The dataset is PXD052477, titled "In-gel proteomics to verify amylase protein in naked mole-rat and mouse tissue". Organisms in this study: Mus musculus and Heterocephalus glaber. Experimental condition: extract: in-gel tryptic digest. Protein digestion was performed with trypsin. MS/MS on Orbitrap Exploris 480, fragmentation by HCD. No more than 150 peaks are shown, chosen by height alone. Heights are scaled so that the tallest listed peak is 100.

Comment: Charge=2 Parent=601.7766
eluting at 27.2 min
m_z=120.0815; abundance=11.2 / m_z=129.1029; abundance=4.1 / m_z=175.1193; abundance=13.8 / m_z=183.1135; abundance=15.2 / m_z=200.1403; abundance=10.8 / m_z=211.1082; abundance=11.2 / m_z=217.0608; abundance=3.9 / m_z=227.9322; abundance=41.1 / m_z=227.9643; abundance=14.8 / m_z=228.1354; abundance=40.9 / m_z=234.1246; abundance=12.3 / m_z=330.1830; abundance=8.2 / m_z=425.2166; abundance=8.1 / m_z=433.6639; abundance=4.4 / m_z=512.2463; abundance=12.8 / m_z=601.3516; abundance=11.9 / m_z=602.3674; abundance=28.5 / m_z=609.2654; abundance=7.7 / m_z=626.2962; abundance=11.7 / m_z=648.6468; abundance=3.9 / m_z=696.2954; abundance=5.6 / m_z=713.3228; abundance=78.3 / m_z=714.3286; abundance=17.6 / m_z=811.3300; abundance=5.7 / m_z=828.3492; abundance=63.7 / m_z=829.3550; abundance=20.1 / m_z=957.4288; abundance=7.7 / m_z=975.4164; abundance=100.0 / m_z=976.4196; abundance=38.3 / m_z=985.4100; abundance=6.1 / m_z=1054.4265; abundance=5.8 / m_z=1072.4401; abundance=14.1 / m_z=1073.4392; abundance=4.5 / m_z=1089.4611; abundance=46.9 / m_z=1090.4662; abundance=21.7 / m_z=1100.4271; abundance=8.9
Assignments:
  120.0815 imm F
  175.1193 y1
  200.1403 a2
  211.1082 b2-NH3
  228.1354 b2
  425.2166 y3
  512.2463 y4
  609.2654 y5-NH3
  626.2962 y5
  696.2954 y6-NH3
  713.3228 y6
  714.3286 y6 13C
  811.3300 y7-NH3
  828.3492 y7
  829.3550 y7 13C
  975.4164 y8
  976.4196 y8 13C
  1072.4401 y9-NH3
  1073.4392 y9-NH3 13C
  1089.4611 y9
  1090.4662 y9 13C
Best hit: INFDSNSSYR
How sure: high, 99%
Could also be: -
Elemental formula: C51H75N15O19
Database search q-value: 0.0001
Protein match: Succinate--CoA ligase [ADP-forming] subunit beta, mitochondrial (Sucla2, G5BTQ7)
Organism: Heterocephalus glaber
Neutral mass: 1201.539 Da
Residues whose order the peaks leave open: S8-Y9